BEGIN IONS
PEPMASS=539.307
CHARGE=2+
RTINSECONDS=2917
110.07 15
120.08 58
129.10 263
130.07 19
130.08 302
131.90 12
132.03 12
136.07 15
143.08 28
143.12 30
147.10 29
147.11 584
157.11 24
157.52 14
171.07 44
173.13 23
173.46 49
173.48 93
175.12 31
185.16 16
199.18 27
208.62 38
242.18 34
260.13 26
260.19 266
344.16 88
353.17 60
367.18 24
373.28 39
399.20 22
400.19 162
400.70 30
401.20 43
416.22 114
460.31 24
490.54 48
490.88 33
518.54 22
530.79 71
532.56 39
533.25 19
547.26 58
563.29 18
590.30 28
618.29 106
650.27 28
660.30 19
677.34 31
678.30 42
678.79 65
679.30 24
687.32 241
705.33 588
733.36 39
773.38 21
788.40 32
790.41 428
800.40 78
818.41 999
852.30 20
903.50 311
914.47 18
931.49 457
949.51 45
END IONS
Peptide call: RQDFASLIK
Certainty: 99%
Chemical formula: C48H80N14O14; Monoisotopic mass: 1076.5978 Da; Matched intensity: 81%; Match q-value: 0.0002; Protein's organism: Labeo rohita; Neutral mass: 1076.599 Da
Matched peaks: y1 (147.11), y2 (260.19), y3 (373.28), y4 (460.31), b3 (400.19), b4 (547.26), b5 (618.29), b6 (705.33), b6(2+) (353.17), b7 (818.41), b8 (931.49), y1-18 (129.10), y1-17 (130.08), y2-18 (242.18), b6-18 (687.32), b6-18(2+) (344.16), b7-18 (800.40), b7-18(2+) (400.70), b7-17(2+) (401.20), b8-17 (914.47), a5 (590.30), a7 (790.41), a8 (903.50), precursor-17(2+) (530.79), Imm-F (120.08)

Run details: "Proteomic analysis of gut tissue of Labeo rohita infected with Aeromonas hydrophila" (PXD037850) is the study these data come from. The sample material stems from Labeo rohita. Conditions of this sample: material: intestine tissue; treatment: vehicle (PBS injection); time: 48 hours post infection. The protease used was trypsin. Fragment spectra were generated by HCD and measured on Orbitrap Fusion.